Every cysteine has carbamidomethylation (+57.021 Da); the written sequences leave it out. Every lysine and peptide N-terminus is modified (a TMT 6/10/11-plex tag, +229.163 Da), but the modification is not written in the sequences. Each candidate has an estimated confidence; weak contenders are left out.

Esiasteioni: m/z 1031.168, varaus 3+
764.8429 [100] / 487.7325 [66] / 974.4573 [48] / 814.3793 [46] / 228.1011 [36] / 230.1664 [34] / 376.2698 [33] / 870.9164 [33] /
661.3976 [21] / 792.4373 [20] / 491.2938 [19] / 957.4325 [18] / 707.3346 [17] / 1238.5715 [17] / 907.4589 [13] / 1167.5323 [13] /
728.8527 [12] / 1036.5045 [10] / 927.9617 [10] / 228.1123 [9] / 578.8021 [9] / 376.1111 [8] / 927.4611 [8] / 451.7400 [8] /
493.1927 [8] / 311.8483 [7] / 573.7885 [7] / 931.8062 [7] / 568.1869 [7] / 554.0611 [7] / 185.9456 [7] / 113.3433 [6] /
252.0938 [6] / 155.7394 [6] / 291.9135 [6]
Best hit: EERQSDPLNDDVLLAMEDMGLDK
Chance of being right: 99%
Formula: C124[13C]8H217N31[15N]2O47S2 | Matched intensity: 78% | Cleavages seen: 13 of 22 | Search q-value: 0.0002 | From protein: Serine/threonine-protein kinase SIK3 (Sik3, Q6P4S6) | Taxon: Mus musculus | Observed mass: 3090.482 Da | Residues whose order the peaks leave open: E1-D6, P7-D10, G20-L21
Annotated peaks: {"230.1664": "whole tag", "376.1111": "internal MED", "376.2698": "y(1)", "487.7325": "b(6)^2", "491.2938": "y(2)", "661.3976": "y(4)", "707.3346": "b(10)^2", "764.8429": "b(11)^2", "792.4373": "y(5)", "814.3793": "b(12)^2", "870.9164": "b(13)^2", "907.4589": "y(6)", "927.4611": "b(14)^2", "927.9617": "b(14)^2 isotope", "957.4325": "b(6)-NH3", "974.4573": "b(6)", "1036.5045": "y(7)", "1167.5323": "y(8)", "1238.5715": "y(9)"}

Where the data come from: Material from Mus musculus was analysed. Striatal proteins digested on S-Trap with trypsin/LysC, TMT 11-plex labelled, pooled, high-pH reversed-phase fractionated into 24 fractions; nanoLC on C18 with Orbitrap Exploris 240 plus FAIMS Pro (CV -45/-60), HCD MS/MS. Protein digestion was performed with trypsin. The spectra come from Orbitrap Exploris 240, and fragmentation was by HCD.